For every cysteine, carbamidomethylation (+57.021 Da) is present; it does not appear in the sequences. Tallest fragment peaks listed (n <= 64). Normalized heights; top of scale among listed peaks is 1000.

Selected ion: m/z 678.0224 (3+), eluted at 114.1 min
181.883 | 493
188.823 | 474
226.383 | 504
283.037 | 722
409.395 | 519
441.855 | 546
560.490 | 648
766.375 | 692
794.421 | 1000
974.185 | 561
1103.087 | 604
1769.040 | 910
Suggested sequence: LAEMLHVPVYLYGEAAQK
ID confidence: 60%
Other candidates: none
Peak labels: y7 766.38; b7 794.42

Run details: Material from Sparus aurata was analysed. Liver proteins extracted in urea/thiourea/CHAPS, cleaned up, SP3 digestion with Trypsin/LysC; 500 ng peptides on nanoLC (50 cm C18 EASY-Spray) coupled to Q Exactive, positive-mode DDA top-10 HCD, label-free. Enzymatic digestion was performed using trypsin. Acquired on Q Exactive.